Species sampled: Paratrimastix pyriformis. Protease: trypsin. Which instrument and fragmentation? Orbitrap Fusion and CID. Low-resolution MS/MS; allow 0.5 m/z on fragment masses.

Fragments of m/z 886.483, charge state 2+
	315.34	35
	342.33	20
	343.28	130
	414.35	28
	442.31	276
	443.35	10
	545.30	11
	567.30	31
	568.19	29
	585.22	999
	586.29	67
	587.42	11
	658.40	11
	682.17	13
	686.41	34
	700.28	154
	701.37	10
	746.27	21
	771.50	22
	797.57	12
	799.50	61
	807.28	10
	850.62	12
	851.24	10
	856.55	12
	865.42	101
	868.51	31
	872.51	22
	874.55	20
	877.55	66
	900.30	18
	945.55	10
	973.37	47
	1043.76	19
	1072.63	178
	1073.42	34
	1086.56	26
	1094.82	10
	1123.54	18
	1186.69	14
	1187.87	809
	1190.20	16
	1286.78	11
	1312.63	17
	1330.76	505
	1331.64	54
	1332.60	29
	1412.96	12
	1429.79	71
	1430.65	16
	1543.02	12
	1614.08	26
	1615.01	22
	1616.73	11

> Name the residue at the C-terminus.
The residue is arginine (R).

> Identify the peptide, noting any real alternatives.
(+229.16)-LVPFLTGDDPAGQGR [99%]

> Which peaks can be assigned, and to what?
315.34 = a1, 343.28 = b1, 414.35 = a2, 442.31 = b2, 443.35 = b2 M+1, 567.30 = y6-H2O, 585.22 = y6, 586.29 = y6 M+1, 686.41 = b4, 700.28 = y7, 701.37 = y7 M+1, 771.50 = a5, 799.50 = b5, 877.55 = parent-H2O++, 973.37 = y10, 1072.63 = b8, 1086.56 = y11, 1187.87 = b9, 1330.76 = y13, 1331.64 = y13 M+1, 1429.79 = y14, 1430.65 = y14 M+1

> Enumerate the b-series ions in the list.
b1, b2, b4, b5, b8 and b9.

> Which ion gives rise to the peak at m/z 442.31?
The peak at m/z 442.31 is assigned to b2, which represents the first 2 residues (LV), charge 1+.

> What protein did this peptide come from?
MmpL efflux pump (PAPYR_11017, A0ABQ8U8Y6), residues 793 to 807 (shared; other genes: 1).